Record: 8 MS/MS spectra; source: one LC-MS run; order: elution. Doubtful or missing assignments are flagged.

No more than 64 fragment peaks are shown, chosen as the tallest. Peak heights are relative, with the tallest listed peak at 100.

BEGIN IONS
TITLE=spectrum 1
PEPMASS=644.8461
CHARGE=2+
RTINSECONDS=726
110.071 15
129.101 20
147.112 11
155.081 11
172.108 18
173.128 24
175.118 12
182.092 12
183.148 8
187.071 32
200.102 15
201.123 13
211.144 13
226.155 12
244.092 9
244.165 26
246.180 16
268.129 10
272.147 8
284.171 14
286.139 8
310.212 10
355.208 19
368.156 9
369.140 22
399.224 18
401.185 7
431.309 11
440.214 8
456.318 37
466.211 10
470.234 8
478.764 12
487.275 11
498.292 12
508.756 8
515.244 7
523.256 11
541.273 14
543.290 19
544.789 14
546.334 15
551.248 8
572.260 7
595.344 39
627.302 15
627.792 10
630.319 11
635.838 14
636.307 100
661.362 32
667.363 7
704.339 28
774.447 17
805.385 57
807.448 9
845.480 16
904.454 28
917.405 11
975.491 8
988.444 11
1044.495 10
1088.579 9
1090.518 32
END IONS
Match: SLDQAIN[+0.9840]DKKR
How sure: 99%
Calculated mass: 1287.6783 Da; Explained intensity: 19%; Cleavages seen: 8 of 10; Residues whose order the peaks leave open: S1-L2
Peak annotations:
175.118: y1
431.309: y3
546.334: y4
661.362: y5
774.447: y6
845.480: y7
487.275: y8++
1088.579: y9
544.789: y9++
201.123: b2
515.244: b5
478.764: y8-NH3++
173.128: a2
635.838: precursor-H2O++

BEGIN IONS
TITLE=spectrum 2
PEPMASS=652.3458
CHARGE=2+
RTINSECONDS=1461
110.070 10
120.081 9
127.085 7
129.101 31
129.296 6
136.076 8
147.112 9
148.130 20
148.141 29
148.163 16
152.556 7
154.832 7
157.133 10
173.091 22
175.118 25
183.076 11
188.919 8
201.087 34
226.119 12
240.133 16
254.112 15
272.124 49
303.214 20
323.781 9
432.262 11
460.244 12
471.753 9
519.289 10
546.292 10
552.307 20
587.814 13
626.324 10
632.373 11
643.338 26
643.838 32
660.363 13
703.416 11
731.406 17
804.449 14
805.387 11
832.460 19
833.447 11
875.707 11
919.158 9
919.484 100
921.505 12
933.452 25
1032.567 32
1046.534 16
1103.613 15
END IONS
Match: EAALS[+27.9949]TALSEKR
How sure: 45%
Close rivals: EAALST[+27.9949]ALSEKR [35%]; EAALSTALS[+27.9949]EKR [5%]
Same sequence; the site is what is uncertain.
Peak annotations, assuming the first:
175.118: y1
303.214: y2
432.262: y3
519.289: y4
632.373: y5
703.416: y6
804.449: y7
919.484: y8
460.244: y8++
1032.567: y9
1103.613: y10
552.307: y10++
201.087: b2
272.124: b3
183.076: b2-H2O
254.112: b3-H2O
173.091: a2
643.338: precursor-H2O++
643.838: precursor-NH3++

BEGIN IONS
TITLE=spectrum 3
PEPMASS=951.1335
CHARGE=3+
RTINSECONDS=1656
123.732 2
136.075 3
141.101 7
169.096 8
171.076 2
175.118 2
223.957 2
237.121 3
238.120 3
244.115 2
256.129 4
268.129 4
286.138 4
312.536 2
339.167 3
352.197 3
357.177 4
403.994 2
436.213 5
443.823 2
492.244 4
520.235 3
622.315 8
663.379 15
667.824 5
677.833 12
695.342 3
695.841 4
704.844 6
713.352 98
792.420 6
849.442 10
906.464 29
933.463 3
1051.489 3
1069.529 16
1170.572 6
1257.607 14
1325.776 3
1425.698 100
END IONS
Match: unidentified

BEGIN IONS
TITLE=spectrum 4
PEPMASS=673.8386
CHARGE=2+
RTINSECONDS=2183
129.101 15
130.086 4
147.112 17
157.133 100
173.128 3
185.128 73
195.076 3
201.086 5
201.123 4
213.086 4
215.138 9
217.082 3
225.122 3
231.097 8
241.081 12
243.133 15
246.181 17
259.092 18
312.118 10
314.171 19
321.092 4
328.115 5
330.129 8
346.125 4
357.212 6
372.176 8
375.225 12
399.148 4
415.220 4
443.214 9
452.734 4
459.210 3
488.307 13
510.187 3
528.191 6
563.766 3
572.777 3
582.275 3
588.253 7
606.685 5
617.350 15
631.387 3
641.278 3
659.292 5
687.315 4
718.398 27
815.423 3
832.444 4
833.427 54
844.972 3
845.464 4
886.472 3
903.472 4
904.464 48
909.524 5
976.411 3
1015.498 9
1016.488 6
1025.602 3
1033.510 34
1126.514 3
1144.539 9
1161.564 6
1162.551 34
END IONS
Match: ALEEAN[+0.9840]TELEVK
How sure: 99%
Calculated mass: 1345.6613 Da; Explained intensity: 87%; Cleavages seen: 10 of 11; Residues whose order the peaks leave open: A1-L2
Peak annotations:
147.112: y1
246.181: y2
375.225: y3
488.307: y4
617.350: y5
718.398: y6
833.427: y7
904.464: y8
452.734: y8++
1033.510: y9
1162.551: y10
185.128: b2
314.171: b3
443.214: b4
129.101: y1-H2O
130.086: y1-NH3
357.212: y3-H2O
815.423: y7-H2O
1015.498: y9-H2O
1016.488: y9-NH3
1144.539: y10-H2O
572.777: y10-H2O++
157.133: a2
415.220: a4
201.086: internal-EA
213.086: internal-TE-H2O
215.138: internal-LE-CO
217.082: internal-N[+0.9840]T
225.122: internal-LE-H2O
231.097: internal-TE
241.081: internal-EE-H2O
243.133: internal-LE
259.092: internal-EE
312.118: internal-EEA-H2O
328.115: internal-N[+0.9840]TE-H2O
330.129: internal-EEA
346.125: internal-N[+0.9840]TE
372.176: internal-LEE
459.210: internal-N[+0.9840]TEL

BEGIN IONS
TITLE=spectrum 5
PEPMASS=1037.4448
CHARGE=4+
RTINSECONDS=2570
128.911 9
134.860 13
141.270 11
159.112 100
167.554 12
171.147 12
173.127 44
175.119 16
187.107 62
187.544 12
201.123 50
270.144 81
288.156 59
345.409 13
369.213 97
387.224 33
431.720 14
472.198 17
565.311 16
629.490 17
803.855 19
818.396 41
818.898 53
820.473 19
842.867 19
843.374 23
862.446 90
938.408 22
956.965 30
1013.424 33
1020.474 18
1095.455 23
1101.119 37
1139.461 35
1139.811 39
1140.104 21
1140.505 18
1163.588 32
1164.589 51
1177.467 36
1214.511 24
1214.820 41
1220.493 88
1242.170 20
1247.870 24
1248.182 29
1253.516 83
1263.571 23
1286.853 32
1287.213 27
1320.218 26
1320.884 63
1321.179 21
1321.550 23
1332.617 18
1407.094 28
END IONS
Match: SVTVVEDDEDEDGDDLLHHHHGSHC[+71.0371]SSSGDPAEYNLR selected as M+2
How sure: 90%
Peak annotations:
175.119: y1
565.311: y4
862.446: y7
431.720: y7++
803.855: y14++
1177.467: y31+++
1220.493: y32+++
1253.516: y33+++
1320.218: y35+++
187.107: b2
288.156: b3
387.224: b4
270.144: b3-H2O
369.213: b4-H2O
159.112: a2
173.127: internal-VT-CO
201.123: internal-VT

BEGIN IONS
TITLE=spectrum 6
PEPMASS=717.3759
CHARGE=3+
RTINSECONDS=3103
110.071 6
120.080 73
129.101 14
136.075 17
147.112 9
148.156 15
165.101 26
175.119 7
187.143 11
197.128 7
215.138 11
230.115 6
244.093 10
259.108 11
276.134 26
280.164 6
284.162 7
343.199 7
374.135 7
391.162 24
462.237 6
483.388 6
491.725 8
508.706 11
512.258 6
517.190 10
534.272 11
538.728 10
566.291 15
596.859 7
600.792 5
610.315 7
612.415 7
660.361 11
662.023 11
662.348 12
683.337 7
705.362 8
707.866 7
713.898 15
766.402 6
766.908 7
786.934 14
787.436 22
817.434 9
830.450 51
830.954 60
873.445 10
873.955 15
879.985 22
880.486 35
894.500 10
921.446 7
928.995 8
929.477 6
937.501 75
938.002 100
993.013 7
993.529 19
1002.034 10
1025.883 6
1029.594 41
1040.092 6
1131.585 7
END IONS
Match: FQDVSFAYPN[+0.9840]RPDRPVLK
How sure: 85%
Calculated mass: 2149.0956 Da; Explained intensity: 47%; Cleavages seen: 9 of 17; Residues whose order the peaks leave open: A7-Y8, P9-D13, R14-L17
Peak annotations:
147.112: y1
612.415: y5
596.859: y10++
713.898: y12++
787.436: y13++
830.954: y14++
880.486: y15++
938.002: y16++
1002.034: y17++
276.134: b2
391.162: b3
928.995: y16-H2O++
929.477: y16-NH3++
993.013: y17-H2O++
993.529: y17-NH3++
259.108: b2-NH3
374.135: b3-NH3
197.128: internal-PV
244.093: internal-QD
120.080: imm(F)
136.075: imm(Y)

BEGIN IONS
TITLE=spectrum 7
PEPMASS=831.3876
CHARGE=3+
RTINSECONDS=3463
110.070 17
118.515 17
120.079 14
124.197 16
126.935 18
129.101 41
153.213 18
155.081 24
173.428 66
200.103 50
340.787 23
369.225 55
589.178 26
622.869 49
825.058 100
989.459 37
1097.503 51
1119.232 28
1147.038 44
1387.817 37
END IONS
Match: QAVSELDEEQ[+0.9840]HLEDEELQPPR
How sure: 25%
Close rivals: QAVSELDEEQHLEDEELQ[+0.9840]PPR [25%]
Same sequence; the site is what is uncertain.
Peak annotations, assuming the first:
369.225: y3
989.459: y16++
1097.503: y18++
1147.038: y19++
200.103: b2
110.070: imm(H)

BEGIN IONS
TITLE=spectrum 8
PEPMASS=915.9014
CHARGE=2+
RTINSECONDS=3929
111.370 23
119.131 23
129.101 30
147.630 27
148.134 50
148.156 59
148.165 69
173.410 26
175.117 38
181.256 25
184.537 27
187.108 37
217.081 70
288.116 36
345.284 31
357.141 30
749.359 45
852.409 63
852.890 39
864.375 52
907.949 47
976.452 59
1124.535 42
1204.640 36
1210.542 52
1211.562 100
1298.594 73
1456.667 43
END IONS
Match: unidentified

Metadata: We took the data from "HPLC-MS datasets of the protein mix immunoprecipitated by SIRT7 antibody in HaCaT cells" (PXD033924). Sampled organism(s): Homo sapiens. Protein cleavage by trypsin. Run on Orbitrap Fusion, fragmented with HCD.